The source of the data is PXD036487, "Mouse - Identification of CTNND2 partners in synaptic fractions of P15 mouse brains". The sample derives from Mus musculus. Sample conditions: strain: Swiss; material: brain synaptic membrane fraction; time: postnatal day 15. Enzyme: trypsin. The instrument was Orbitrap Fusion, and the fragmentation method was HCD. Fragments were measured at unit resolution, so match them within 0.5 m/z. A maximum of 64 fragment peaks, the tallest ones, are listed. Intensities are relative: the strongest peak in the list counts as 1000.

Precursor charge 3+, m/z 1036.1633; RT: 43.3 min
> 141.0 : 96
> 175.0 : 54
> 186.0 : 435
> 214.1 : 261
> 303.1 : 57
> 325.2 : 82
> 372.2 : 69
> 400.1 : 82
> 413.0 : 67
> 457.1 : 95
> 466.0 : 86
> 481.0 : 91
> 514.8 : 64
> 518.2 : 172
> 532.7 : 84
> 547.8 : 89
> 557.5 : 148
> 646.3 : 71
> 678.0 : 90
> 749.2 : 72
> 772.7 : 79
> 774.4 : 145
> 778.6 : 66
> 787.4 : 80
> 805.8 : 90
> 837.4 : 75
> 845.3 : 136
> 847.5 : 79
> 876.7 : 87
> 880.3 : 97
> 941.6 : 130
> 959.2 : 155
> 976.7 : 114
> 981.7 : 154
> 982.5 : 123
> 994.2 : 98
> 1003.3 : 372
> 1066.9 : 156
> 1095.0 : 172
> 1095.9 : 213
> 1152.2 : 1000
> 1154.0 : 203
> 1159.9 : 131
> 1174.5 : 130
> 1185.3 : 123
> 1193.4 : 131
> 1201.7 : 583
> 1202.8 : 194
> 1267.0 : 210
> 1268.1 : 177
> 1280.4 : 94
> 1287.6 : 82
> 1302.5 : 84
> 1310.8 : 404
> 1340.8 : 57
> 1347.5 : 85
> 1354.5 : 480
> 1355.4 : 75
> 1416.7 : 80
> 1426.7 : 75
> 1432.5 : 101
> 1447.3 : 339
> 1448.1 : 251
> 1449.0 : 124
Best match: NVGESSMVNGGLTSQTKENGLSAAQQGSAQR (prob. 99%)
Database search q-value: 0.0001
Taxon: Mus musculus
Observed mass: 3105.468 Da
Stretches of unproven order: N1-V2, G3-E4, G11-L12, T13-K17, N19-L21, G27-A29
Matched peaks:
> 141.0 : 96 <?>
> 175.0 : 54 <y1>
> 186.0 : 435 <a2>
> 214.1 : 261 <b2>
> 303.1 : 57 <y2>
> 325.2 : 82 <?>
> 372.2 : 69 <a4>
> 400.1 : 82 <b4>
> 413.0 : 67 <?>
> 457.1 : 95 <?>
> 466.0 : 86 <?>
> 481.0 : 91 <?>
> 514.8 : 64 <?>
> 518.2 : 172 <y5>
> 532.7 : 84 <?>
> 547.8 : 89 <?>
> 557.5 : 148 <?>
> 646.3 : 71 <y6>
> 678.0 : 90 <?>
> 749.2 : 72 <?>
> 772.7 : 79 <?>
> 774.4 : 145 <y7>
> 778.6 : 66 <?>
> 787.4 : 80 <b8-NH3>
> 805.8 : 90 <?>
> 837.4 : 75 <?>
> 845.3 : 136 <y8>
> 847.5 : 79 <?>
> 876.7 : 87 <?>
> 880.3 : 97 <?>
> 941.6 : 130 <?>
> 959.2 : 155 <?>
> 976.7 : 114 <?>
> 981.7 : 154 <y19 2+>
> 982.5 : 123 <?>
> 994.2 : 98 <?>
> 1003.3 : 372 <y10>
> 1066.9 : 156 <y21 2+>
> 1095.0 : 172 <y22 2+>
> 1095.9 : 213 <b22 2+>
> 1152.2 : 1000 <y23 2+>
> 1154.0 : 203 <?>
> 1159.9 : 131 <?>
> 1174.5 : 130 <?>
> 1185.3 : 123 <?>
> 1193.4 : 131 <?>
> 1201.7 : 583 <y24 2+>
> 1202.8 : 194 <?>
> 1267.0 : 210 <y25 2+>
> 1268.1 : 177 <?>
> 1280.4 : 94 <?>
> 1287.6 : 82 <y13>
> 1302.5 : 84 <?>
> 1310.8 : 404 <y26 2+>
> 1340.8 : 57 <?>
> 1347.5 : 85 <?>
> 1354.5 : 480 <y27 2+>
> 1355.4 : 75 <?>
> 1416.7 : 80 <y14>
> 1426.7 : 75 <?>
> 1432.5 : 101 <?>
> 1447.3 : 339 <y29 2+>
> 1448.1 : 251 <?>
> 1449.0 : 124 <?>